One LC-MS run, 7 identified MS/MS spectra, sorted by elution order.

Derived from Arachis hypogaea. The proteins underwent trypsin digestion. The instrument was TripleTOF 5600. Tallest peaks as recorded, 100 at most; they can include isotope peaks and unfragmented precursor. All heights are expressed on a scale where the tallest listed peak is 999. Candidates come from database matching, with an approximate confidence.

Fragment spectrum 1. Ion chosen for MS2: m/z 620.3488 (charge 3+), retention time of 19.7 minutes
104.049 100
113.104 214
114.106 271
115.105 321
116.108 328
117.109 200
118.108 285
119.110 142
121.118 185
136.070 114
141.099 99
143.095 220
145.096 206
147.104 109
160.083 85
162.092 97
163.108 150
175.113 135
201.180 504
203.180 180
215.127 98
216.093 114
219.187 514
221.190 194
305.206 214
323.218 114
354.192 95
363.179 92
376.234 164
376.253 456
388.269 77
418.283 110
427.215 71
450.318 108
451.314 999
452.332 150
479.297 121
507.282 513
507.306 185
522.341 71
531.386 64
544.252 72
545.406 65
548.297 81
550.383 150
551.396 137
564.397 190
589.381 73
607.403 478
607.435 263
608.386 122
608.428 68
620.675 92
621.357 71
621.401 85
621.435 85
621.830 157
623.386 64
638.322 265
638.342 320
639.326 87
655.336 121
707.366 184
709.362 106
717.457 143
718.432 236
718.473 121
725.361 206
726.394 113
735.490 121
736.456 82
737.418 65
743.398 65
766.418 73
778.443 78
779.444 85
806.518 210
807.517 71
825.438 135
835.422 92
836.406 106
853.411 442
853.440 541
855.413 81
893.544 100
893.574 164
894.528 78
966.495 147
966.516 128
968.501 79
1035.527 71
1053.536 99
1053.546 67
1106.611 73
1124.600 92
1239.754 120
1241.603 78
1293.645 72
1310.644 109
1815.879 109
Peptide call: (itraq8)-AMMSQLSAQGVK(itraq8) 99%
Modifications: an iTRAQ 8-plex tag on the N-terminus and an iTRAQ 8-plex tag on K12
Fragment assignments: reporter ion at 113.10, reporter ion at 114.11, reporter ion at 115.11, reporter ion at 116.11, reporter ion at 117.11, reporter ion at 118.11, reporter ion at 119.11, reporter ion at 121.12, b_1 at 376.25, y_1 at 451.31, a_2 at 479.30, b_2 at 507.28, y_2 at 550.38, y_3 at 607.40, b_3 at 638.32, b_3 13C at 639.33, b_4-H2O at 707.37, y_4-H2O at 717.46, y_4-NH3 at 718.43, b_4 at 725.36, y_5 at 806.52, y_5 13C at 807.52, b_5-H2O at 835.42, b_5-NH3 at 836.41, b_5 at 853.41, y_6 at 893.54, b_6 at 966.52, b_7-H2O at 1035.53, b_7 at 1053.54

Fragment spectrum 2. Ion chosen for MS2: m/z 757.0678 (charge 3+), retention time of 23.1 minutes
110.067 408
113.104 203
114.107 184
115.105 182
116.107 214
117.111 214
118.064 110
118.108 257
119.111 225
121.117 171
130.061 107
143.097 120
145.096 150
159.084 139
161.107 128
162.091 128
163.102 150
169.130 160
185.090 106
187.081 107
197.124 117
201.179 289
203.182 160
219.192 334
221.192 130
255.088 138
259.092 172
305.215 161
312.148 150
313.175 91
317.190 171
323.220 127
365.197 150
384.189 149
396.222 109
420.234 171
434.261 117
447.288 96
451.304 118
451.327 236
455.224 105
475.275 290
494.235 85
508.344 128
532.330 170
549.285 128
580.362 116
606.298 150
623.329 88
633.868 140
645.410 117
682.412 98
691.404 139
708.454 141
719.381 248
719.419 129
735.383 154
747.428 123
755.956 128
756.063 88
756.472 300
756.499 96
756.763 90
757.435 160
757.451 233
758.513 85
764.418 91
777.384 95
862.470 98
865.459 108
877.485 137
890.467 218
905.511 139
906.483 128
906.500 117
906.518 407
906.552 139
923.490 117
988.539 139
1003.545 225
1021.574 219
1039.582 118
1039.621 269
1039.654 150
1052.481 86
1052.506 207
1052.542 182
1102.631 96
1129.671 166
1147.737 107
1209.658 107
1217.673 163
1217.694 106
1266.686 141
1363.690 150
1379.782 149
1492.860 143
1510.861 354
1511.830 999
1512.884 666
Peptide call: (itraq8)-EDGLWM(ox)PVDPQTEK(itraq8) 90%
Modifications: an iTRAQ 8-plex tag on the N-terminus, oxidation on M6 and an iTRAQ 8-plex tag on K14
Fragment assignments: reporter ion at 113.10, reporter ion at 114.11, reporter ion at 115.11, reporter ion at 116.11, reporter ion at 117.11, reporter ion at 118.11, reporter ion at 119.11, reporter ion at 121.12, tag ion at 305.22, b_1 at 434.26, y_1 at 451.33, b_2 at 549.29, y_2 at 580.36, b_3 at 606.30, b_4 at 719.38, y_5 at 906.52, y_6-H2O at 1003.55, b_6 at 1052.51, y_8 at 1217.67

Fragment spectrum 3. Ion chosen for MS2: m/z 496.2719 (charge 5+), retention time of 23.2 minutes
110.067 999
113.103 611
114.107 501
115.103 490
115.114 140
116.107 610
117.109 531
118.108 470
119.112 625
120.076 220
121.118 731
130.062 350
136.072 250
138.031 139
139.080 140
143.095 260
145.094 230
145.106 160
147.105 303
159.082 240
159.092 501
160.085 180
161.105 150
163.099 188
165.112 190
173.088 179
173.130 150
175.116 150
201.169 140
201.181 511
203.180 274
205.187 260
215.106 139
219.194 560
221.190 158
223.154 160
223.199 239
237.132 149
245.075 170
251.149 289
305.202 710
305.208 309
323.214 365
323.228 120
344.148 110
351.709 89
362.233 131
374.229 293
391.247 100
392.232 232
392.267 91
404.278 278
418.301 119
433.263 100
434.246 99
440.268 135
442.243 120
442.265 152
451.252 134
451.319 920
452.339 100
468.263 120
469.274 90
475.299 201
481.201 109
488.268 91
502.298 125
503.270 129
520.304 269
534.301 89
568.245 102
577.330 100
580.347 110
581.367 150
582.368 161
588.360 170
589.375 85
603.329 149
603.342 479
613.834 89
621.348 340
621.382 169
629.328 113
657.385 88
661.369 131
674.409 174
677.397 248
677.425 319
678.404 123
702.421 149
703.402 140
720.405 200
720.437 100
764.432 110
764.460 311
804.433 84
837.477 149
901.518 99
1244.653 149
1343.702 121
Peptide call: (itraq8)-SQTVIAETVDEVHSPEK(itraq8) 99%
Modifications: an iTRAQ 8-plex tag on the N-terminus and an iTRAQ 8-plex tag on K17
Fragment assignments: reporter ion at 113.10, reporter ion at 114.11, reporter ion at 115.10, reporter ion at 115.11, reporter ion at 116.11, reporter ion at 117.11, reporter ion at 118.11, reporter ion at 119.11, reporter ion at 121.12, internal-VDE at 344.15, y_5-H2O++ at 442.24, internal-QTVI at 442.27, y_5++ at 451.25, y_1 at 451.32, internal-DEVH at 481.20, b_2-H2O at 502.30, b_2-NH3 at 503.27, b_2 at 520.30, b_3-H2O at 603.34, b_3 at 621.35, y_3 at 677.43, b_4-H2O at 702.42, b_4-NH3 at 703.40, b_4 at 720.41, y_4 at 764.43, y_5 at 901.52, y_8 at 1244.65, y_9 at 1343.70

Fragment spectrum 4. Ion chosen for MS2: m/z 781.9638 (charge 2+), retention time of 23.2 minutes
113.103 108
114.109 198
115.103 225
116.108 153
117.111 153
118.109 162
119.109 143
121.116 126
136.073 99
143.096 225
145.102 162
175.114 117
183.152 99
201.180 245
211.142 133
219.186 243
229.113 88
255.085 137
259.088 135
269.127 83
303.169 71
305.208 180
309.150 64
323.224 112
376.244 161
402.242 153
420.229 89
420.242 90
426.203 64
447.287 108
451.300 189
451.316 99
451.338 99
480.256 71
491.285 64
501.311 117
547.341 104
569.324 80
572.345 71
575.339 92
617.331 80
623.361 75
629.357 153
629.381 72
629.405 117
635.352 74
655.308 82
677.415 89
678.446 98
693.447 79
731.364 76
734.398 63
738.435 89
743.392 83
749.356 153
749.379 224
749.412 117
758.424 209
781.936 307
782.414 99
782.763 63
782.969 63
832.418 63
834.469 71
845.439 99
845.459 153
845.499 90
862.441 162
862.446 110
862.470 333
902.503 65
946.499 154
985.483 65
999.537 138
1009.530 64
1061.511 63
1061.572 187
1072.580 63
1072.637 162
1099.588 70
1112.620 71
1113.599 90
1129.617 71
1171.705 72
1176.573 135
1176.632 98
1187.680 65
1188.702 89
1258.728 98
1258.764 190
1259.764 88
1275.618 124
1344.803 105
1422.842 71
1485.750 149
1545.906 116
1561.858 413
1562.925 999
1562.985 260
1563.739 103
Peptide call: (itraq8)-AAQYFNIK(itraq8) 90%
Modifications: an iTRAQ 8-plex tag on the N-terminus and an iTRAQ 8-plex tag on K8; Protein match: Sphingosine-1-phosphate lyase (Ahy_A04g017242, A0A445DAH1)
Fragment assignments: reporter ion at 113.10, reporter ion at 114.11, reporter ion at 115.10, reporter ion at 116.11, reporter ion at 117.11, reporter ion at 118.11, reporter ion at 119.11, reporter ion at 121.12, Imm-Y at 136.07, b_1 at 376.24, b_2 at 447.29, y_1 at 451.32, a_3 at 547.34, b_3 at 575.34, y_3 at 678.45, b_6 at 999.54, y_6-NH3 at 1099.59, b_7 at 1112.62, y_7 at 1187.68, precursor at 1562.93

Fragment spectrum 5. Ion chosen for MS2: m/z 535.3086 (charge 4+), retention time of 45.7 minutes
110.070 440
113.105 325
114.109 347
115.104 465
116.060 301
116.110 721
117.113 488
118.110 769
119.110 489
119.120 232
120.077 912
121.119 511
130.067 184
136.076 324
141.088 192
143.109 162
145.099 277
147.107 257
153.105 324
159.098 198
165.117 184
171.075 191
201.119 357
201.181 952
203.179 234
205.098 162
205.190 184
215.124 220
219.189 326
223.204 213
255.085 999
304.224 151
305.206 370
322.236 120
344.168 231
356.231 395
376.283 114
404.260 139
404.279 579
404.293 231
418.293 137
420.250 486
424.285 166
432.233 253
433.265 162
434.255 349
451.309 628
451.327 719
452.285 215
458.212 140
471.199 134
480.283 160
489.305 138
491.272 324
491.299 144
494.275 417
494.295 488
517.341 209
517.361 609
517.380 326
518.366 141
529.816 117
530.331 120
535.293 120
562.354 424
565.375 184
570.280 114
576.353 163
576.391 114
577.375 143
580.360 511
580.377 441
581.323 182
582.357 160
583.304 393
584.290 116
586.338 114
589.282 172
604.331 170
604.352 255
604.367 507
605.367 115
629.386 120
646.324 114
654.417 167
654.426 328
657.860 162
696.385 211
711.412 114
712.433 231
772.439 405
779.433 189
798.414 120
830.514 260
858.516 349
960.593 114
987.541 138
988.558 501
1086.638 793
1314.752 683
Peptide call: (itraq8)-VIHGFEVLDLMEK(itraq8) 99%
Modifications: an iTRAQ 8-plex tag on the N-terminus and an iTRAQ 8-plex tag on K13
Fragment assignments: Imm-H at 110.07, reporter ion at 113.11, reporter ion at 114.11, reporter ion at 115.10, reporter ion at 116.11, reporter ion at 117.11, reporter ion at 118.11, reporter ion at 119.11, reporter ion at 119.12, reporter ion at 121.12, b_4++ at 356.23, a_1 at 376.28, b_1 at 404.28, y_1 at 451.33, internal-HGFE at 471.20, b_6++ at 494.28, b_2 at 517.36, b_2 13C at 518.37, y_2-H2O at 562.35, y_2 at 580.36, b_3 at 654.43, b_9++ at 657.86, y_3 at 711.41, b_5 at 858.52, b_6 at 987.54, b_7 at 1086.64, b_9 at 1314.75

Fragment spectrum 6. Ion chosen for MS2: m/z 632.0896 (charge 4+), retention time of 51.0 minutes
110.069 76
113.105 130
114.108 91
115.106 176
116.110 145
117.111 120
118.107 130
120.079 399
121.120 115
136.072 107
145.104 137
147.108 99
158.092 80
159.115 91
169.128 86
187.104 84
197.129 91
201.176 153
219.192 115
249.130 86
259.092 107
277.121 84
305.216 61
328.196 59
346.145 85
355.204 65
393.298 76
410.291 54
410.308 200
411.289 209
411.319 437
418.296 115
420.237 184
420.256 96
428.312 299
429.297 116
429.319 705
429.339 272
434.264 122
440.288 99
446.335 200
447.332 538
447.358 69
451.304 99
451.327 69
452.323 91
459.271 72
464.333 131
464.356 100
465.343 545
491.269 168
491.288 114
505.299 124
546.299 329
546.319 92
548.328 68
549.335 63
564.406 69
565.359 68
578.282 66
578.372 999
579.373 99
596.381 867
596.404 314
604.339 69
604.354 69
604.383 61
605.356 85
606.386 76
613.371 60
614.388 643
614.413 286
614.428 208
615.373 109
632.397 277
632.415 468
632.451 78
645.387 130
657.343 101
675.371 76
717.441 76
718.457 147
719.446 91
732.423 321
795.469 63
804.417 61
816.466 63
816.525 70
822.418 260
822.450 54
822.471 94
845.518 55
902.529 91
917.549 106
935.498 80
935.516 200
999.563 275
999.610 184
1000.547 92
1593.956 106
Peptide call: (itraq8)-DAPSFLFESVEPGLSVSNIGR 90%
Modifications: an iTRAQ 8-plex tag on the N-terminus
Fragment assignments: reporter ion at 113.11, reporter ion at 114.11, reporter ion at 115.11, reporter ion at 116.11, reporter ion at 117.11, reporter ion at 118.11, reporter ion at 121.12, y_1-NH3 at 158.09, y_3-NH3 at 328.20, b_1 at 420.24, y_4 at 459.27, b_2 at 491.27, y_5 at 546.30, b_4-H2O at 657.34, b_4 at 675.37, b_5-H2O at 804.42, b_5 at 822.42, b_6 at 935.52, y_10 at 999.56

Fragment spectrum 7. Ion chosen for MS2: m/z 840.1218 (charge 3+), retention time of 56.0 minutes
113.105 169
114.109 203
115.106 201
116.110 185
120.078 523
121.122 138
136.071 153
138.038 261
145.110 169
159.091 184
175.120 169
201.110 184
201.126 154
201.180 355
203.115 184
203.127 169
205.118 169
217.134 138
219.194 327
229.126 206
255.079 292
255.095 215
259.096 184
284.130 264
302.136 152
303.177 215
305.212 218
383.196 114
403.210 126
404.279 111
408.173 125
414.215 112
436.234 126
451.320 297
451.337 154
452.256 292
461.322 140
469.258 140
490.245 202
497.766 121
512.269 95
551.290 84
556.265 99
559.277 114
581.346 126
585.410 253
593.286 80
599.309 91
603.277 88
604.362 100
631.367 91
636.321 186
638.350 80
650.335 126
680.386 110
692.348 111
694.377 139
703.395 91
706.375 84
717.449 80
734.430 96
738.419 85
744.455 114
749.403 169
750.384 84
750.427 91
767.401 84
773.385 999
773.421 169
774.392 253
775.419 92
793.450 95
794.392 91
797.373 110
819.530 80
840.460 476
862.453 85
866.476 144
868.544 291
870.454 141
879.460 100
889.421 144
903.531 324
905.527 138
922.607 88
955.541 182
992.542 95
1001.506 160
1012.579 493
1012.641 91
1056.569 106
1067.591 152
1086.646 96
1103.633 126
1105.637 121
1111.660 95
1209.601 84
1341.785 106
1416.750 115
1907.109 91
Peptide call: (itraq8)-RPVMDISPFGLLDPWSPMR 90%
Modifications: an iTRAQ 8-plex tag on the N-terminus; Protein match: SHSP domain-containing protein (Ahy_B10g103819, A0A444X477)
Fragment assignments: reporter ion at 113.11, reporter ion at 114.11, reporter ion at 115.11, reporter ion at 116.11, reporter ion at 121.12, Imm-W at 159.09, y_1 at 175.12, tag ion at 305.21, y_3 at 403.21, b_5++ at 452.26, b_1 at 461.32, y_4 at 490.25, b_10-NH3++ at 694.38, b_11-H2O++ at 750.43, y_6 at 773.39, y_6 13C at 774.39, y_8 at 1001.51, b_7 at 1103.63